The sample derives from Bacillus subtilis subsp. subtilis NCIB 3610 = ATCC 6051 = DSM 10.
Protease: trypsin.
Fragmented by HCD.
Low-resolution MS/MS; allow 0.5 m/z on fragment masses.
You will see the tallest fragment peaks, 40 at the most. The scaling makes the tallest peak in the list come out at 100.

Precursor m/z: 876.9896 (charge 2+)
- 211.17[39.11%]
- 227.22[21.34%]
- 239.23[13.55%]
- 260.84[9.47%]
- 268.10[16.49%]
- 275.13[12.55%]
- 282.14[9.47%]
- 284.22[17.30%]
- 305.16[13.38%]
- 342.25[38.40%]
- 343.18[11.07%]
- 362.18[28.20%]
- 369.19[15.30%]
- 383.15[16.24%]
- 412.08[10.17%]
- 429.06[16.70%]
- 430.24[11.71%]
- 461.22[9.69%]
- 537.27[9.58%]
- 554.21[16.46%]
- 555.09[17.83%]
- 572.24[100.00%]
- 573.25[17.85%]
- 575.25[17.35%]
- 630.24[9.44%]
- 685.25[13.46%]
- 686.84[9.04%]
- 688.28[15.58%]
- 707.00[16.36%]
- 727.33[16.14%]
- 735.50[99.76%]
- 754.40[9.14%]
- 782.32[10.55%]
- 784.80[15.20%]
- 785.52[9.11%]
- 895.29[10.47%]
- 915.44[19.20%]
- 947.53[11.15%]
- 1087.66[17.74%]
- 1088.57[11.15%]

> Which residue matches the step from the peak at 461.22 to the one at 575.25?
The spacing comes out at 114.03. That corresponds to asparagine (N), residue mass 114.04.

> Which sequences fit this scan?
{"LAVPIGDGDNLLNWKK": 0.99}

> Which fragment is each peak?
y2: 275.13
b3: 284.22
y3: 461.22
y4: 575.25
y11^2: 630.24
y12^2: 686.84
y5: 688.28
y13^2: 735.50
y14^2: 784.80
y7: 915.44
y9: 1087.66
y9 13C: 1088.57